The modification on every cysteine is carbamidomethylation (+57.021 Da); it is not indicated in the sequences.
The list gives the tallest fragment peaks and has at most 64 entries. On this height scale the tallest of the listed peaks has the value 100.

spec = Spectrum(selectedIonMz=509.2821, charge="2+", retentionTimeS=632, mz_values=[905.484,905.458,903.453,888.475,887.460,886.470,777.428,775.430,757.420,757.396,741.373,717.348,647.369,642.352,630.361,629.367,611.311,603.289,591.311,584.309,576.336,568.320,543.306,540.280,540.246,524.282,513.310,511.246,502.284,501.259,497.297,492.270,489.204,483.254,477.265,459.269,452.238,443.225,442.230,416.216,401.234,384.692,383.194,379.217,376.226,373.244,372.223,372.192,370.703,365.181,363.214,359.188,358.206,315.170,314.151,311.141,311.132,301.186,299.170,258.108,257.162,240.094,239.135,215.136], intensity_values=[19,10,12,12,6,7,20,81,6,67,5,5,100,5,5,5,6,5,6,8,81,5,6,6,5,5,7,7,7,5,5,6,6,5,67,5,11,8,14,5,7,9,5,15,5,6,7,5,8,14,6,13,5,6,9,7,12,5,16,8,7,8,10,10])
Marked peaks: 376.226 -> y_3, 477.265 -> y_4, 239.135 -> y_4^2, 576.336 -> y_5, 647.369 -> y_6, 775.430 -> y_7, 442.230 -> b_4, 642.352 -> b_6, 358.206 -> y_3-H2O, 359.188 -> y_3-NH3, 629.367 -> y_6-H2O, 757.420 -> y_7-H2O, 379.217 -> y_7-H2O^2, 886.470 -> y_8-H2O, 887.460 -> y_8-NH3, 215.136 -> a_2, 258.108 -> internal EQ, 299.170 -> internal QAV
Proposed peptide: LEQAVTQTK - 99%
Chemical formula: C43H76N12O16; Share of listed intensity explained: 53%; Bonds covered: 5 of 8

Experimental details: The specimen is from Flavobacterium johnsoniae. Experimental condition: medium: CYE medium. The protease used was trypsin. Spectrometer: timsTOF Pro.